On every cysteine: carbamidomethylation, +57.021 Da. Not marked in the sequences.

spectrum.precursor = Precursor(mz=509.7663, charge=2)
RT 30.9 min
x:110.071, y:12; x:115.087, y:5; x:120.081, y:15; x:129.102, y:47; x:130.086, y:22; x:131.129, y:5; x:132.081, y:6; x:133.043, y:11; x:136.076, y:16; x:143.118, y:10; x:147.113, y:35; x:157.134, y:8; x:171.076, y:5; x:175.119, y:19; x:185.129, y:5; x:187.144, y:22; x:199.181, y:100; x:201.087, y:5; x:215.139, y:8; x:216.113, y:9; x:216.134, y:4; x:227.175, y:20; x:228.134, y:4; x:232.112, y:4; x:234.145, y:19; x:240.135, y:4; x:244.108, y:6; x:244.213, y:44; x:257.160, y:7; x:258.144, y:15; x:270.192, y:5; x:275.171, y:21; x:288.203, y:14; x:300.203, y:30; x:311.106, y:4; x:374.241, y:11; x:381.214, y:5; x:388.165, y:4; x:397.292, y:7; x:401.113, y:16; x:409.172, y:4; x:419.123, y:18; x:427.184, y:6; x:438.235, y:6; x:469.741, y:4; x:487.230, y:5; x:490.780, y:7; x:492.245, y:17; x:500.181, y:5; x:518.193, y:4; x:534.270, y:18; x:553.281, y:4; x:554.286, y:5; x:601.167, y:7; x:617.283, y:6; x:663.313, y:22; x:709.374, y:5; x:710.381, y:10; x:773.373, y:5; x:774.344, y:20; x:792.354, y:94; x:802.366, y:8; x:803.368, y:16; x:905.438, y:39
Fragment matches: y1 at 147.113 | y2 at 275.171 | y3 at 374.241 | y4 at 534.270 | y5 at 663.313 | y6 at 792.354 | y7 at 905.438 | b2 at 227.175 | y1-H2O at 129.102 | y1-NH3 at 130.086 | y2-H2O at 257.160 | y2-NH3 at 258.144 | y6-H2O at 774.344 | y6-NH3^2 at 388.165 | a2 at 199.181 | internal VQ at 228.134 | internal EEC-H2O at 401.113 | internal EEC at 419.123 | internal EECV at 518.193 | immonium C(cam) at 133.043
Suggested sequence: IIEECVQK
ID confidence: firm, 99%
Modifications: only the fixed ones; Elemental formula: C43H75N11O15S; Bonds covered: 7 of 7; Source protein: Uncharacterized protein (EHI_035430, C4LXX4); Residues: 1140-1147; Protein's organism: Entamoeba histolytica; Order not fixed by the main ion series: none

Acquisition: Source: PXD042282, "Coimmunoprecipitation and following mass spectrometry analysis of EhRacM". The sample comes from Entamoeba histolytica HM-1:IMSS. Experimental condition: strain: HM-1:IMSS; material: trophozoites; genotype: empty vector (pEhEx-HA mock); treatment: DSP crosslinking; medium: BIS medium; extract: anti-HA co-immunoprecipitation eluate. Enzymatic digestion was performed using trypsin. The spectra were recorded on Orbitrap Fusion Lumos.